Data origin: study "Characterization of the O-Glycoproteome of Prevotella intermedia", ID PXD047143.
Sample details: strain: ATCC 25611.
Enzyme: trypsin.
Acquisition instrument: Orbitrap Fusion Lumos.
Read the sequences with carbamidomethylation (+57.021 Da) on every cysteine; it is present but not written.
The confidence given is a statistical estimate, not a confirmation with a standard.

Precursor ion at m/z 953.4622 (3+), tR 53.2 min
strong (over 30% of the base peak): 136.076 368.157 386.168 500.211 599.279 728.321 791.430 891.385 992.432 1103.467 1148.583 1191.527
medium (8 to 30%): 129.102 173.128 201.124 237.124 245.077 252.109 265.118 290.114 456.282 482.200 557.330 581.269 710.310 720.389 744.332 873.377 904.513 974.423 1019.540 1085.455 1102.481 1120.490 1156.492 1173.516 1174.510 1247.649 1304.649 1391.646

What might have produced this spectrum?
VDKLTYALDEVGYSIAQTYEVNHTE
Conf.: 99%

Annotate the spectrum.
136.076 is imm. Y, 173.128 is internal-SI-CO, 201.124 is internal-SI, 237.124 is internal-TY-CO, 245.077 is internal-DE, 252.109 is internal-NH, 265.118 is internal-TY, 368.157 is y3-H2O+, 386.168 is y3+, 456.282 is b4+, 482.200 is y4-H2O+, 500.211 is y4+, 557.330 is b5+, 581.269 is y5-H2O+, 599.279 is y5+, 710.310 is y6-H2O+, 720.389 is b6+, 728.321 is y6+, 791.430 is b7+, 873.377 is y7-H2O+, 891.385 is y7+, 904.513 is b8+, 974.423 is y8-H2O+, 992.432 is y8+, 1019.540 is b9+, 1102.481 is y9-H2O+, 1103.467 is y9-NH3+, 1120.490 is y9+, 1148.583 is b10+, 1173.516 is y10-H2O+, 1174.510 is y10-NH3+, 1191.527 is y10+, 1247.649 is b11+, 1391.646 is y12+

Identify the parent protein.
MotA/TolQ/ExbB proton channel family protein (CLI71_07610, A0A0H5B5E1), residues 253 to 277; the same sequence is also encoded elsewhere (other genes: 1).

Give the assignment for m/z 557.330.
The ion observed at m/z 557.330 is b5+. It represents the first 5 residues (VDKLT), charge 1+.

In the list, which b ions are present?
b4, b5, b6, b7, b8, b9, b10 and b11.